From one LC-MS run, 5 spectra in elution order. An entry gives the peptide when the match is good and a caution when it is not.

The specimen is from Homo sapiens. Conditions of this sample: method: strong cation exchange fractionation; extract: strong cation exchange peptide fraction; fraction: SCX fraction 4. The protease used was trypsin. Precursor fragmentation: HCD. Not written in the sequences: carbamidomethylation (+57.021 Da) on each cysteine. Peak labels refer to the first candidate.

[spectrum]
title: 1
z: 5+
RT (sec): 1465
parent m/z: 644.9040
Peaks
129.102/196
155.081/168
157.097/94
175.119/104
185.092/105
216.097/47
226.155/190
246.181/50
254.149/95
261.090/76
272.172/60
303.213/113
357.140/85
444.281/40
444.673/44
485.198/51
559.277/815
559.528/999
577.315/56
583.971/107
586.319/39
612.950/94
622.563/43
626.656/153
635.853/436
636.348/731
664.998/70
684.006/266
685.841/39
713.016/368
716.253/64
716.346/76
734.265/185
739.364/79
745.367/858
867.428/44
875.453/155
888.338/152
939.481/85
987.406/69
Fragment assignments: 175.119: y1; 303.213: y2; 685.841: y12 2+; 875.453: y16 2+; 583.971: y16 3+; 939.481: y18 2+; 626.656: y18 3+; 664.998: y19 3+; 684.006: y20 3+; 713.016: y21 3+; 745.367: y22 3+; 261.090: b2; 734.265: b7; 888.338: b9; 987.406: b10; 716.253: b7-H2O; 216.097: SGA internal; 254.149: PGV internal; 357.140: PSGN[+0.9840] internal; 485.198: PSGN[+0.9840]GA internal
Interpretation: MEEESGAPGVPSGN[+0.9840]GAPGPKGEGERPAQNEKR
Estimated confidence: strong
From protein: Heterogeneous nuclear ribonucleoprotein M (HNRNPM, P52272)

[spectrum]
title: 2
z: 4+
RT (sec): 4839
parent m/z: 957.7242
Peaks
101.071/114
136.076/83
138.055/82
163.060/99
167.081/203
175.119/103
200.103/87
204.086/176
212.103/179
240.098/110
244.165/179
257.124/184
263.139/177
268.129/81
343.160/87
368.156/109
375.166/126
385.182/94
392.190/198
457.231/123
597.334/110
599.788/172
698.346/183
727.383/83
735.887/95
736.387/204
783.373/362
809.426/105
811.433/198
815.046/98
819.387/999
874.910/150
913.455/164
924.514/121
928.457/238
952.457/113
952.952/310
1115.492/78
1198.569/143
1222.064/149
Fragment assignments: 175.119: y1; 783.373: y7; 392.190: y7 2+; 1115.492: y10; 819.387: y15 2+; 200.103: b2; 698.346: b6; 811.433: b7; 924.514: b8; 874.910: y16-NH3 2+; 343.160: PASS internal; 385.182: QQQ internal; 101.071: imm(Q)
Interpretation: AQQEQLLLQKQLQQQQQQPPSQLCTAPASSHER isolated at M+1
Estimated confidence: very weak
Close rivals: AQQEQLLLQKQ[+0.9840]LQQQQQQPPSQLCTAPASSHER (very weak); AQQEQLLLQKQLQQQQQ[+0.9840]QPPSQLCTAPASSHER (very weak); AQQEQLLLQKQLQQQQQQ[+0.9840]PPSQLCTAPASSHER (very weak)

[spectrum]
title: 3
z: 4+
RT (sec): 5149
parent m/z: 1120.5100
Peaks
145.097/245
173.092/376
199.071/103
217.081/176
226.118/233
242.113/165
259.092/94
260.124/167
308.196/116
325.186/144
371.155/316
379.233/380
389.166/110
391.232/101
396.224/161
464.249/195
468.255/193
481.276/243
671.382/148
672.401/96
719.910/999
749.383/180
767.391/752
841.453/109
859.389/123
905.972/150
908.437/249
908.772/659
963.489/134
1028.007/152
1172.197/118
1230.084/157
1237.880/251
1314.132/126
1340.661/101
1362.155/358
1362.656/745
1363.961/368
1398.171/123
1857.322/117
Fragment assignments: 468.255: y8 2+; 671.382: y12 2+; 719.910: y13 2+; 841.453: y15 2+; 905.972: y16 2+; 963.489: y17 2+; 1028.007: y18 2+; 1237.880: y32 3+; 1363.961: y36 3+; 173.092: b2; 260.124: b3; 389.166: b4; 767.391: b8; 242.113: b3-H2O; 371.155: b4-H2O; 749.383: b8-H2O; 145.097: a2; 199.071: SE-H2O internal; 217.081: SE internal; 259.092: EE internal; 308.196: PPL internal; 379.233: PPLA internal; 391.232: PPPV internal
Interpretation: TASEPPLAPPVSEEEDEEEEEEEDENEPPPVIAPRPEHTK isolated at M+1
Estimated confidence: strong
From protein: Serine/threonine-protein kinase PAK 3 (PAK3, O75914)

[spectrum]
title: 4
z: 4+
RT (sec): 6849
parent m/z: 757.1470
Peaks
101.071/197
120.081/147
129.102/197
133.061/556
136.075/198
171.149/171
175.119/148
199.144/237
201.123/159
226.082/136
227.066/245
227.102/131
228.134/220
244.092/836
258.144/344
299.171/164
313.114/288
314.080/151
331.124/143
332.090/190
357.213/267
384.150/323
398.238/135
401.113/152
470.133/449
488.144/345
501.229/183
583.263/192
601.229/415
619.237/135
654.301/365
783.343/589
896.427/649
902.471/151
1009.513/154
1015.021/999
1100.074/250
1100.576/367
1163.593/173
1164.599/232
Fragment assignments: 1163.593: y10; 1015.021: y18 2+; 1100.074: y20 2+; 244.092: b2; 331.124: b3; 501.229: b5; 129.102: y1-H2O; 226.082: b2-H2O; 227.066: b2-NH3; 313.114: b3-H2O; 384.150: b4-H2O; 228.134: GVA internal; 258.144: SAV internal; 299.171: QGL internal; 357.213: SAVV internal; 398.238: VQGL internal; 619.237: PENYD internal; 101.071: imm(Q); 120.081: imm(F); 136.075: imm(Y); 1100.576: y20 2+ isotope; 1164.599: y10 isotope
Interpretation: DQSAVVVQGLPEGVAFKHPENYDLATLK
Estimated confidence: weak

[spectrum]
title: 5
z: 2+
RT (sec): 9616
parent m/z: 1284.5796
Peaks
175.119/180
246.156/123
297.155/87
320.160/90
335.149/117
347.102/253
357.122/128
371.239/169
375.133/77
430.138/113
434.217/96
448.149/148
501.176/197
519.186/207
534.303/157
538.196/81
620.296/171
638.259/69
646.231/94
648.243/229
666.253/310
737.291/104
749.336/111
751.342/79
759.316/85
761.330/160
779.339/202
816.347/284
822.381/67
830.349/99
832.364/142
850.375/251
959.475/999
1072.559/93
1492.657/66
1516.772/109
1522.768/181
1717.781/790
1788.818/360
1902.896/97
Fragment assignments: 175.119: y1; 335.149: y2; 434.217: y3; 620.296: y4; 749.336: y5; 959.475: y7; 1072.559: y8; 1717.781: y13; 1788.818: y14; 347.102: b3; 448.149: b4; 519.186: b5; 666.253: b6; 779.339: b7; 850.375: b8; 430.138: b4-H2O; 501.176: b5-H2O; 648.243: b6-H2O; 761.330: b7-H2O; 832.364: b8-H2O; 638.259: a6; 751.342: a7; 822.381: a8; 297.155: APQ internal; 320.160: TAF internal; 646.231: PQCEM internal; 759.316: PQCEMI internal
Interpretation: CGETAFIAPQCEMIPIEWVCR isolated at M+1
Estimated confidence: strong
From protein: Bifunctional phosphoribosylaminoimidazole carboxylase/phosphoribosylaminoimidazole succinocarboxamide synthetase (PAICS, P22234)